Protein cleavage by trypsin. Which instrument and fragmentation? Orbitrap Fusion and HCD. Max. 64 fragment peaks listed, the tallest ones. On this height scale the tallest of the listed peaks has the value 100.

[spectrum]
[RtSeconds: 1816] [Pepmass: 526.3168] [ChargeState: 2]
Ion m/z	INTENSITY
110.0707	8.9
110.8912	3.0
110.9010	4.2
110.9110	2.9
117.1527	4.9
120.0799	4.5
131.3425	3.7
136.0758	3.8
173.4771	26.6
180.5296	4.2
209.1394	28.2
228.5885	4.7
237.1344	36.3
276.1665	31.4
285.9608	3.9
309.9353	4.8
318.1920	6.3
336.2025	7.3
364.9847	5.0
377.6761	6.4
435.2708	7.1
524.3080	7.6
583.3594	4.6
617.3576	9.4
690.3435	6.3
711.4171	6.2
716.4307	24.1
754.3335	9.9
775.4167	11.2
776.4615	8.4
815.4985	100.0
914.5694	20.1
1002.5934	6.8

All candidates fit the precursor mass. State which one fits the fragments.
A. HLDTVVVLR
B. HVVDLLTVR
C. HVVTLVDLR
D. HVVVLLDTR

D, peptide HVVVLLDTR. Matched b and y ions by option: 1 for A, 5 for B, 5 for C and 9 for D.

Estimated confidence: near certain, 99%
Fragment assignments: 276.1665 y2 | 617.3576 y5 | 716.4307 y6 | 815.4985 y7 | 914.5694 y8 | 237.1344 b2 | 336.2025 b3 | 435.2708 b4 | 776.4615 b7 | 318.1920 b3-H2O | 209.1394 a2 | 110.0707 imm. H